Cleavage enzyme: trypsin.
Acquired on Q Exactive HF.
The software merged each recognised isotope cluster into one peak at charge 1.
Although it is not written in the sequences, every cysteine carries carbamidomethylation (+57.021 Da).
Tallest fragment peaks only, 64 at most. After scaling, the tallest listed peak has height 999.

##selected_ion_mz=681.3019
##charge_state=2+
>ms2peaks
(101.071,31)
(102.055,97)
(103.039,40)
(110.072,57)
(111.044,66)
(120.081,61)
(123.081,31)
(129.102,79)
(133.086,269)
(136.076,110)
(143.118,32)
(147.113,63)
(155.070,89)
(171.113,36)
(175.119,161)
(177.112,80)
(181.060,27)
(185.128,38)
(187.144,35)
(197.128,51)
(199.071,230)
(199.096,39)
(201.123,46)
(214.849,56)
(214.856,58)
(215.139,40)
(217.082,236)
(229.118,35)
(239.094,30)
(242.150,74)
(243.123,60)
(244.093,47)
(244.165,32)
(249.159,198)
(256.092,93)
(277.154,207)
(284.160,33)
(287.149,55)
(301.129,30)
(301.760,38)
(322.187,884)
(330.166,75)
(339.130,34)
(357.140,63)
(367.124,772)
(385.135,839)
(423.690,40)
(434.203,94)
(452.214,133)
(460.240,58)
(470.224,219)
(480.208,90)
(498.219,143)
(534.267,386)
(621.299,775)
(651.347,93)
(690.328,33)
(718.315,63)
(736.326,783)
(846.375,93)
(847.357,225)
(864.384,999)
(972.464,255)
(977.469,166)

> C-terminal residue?
R (arginine).

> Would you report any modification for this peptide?
Yes. What should be reported: cyclisation to pyroglutamate on the N-terminus.

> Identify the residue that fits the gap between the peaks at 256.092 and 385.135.
The difference is 129.043, which corresponds to glutamate (E), residue mass 129.043.

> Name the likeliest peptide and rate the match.
#1 [Gln->pyro-Glu]-QGSEIQDSPDFR | near certain, 98%

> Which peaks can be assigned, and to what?
175.119 is y1 +R | 322.187 is y2 +F | 534.267 is y4 +PD | 621.299 is y5 +S | 736.326 is y6 +D | 864.384 is y7 +Q | 977.469 is y8 +I | 256.092 is b3 +[Gln->pyro-Glu]-QGS | 385.135 is b4 +E | 498.219 is b5 +I | 718.315 is y6-H2O | 846.375 is y7-H2O | 847.357 is y7-NH3 | 423.690 is y7-H2O++ | 367.124 is b4-H2O | 480.208 is b5-H2O | 357.140 is a4 | 470.224 is a5 | 199.071 is SE-H2O internal | 217.082 is SE internal | 242.150 is IQ internal | 244.093 is QD internal | 330.166 is SEI internal | 101.071 is imm(Q) | 102.055 is imm(E) | 120.081 is imm(F)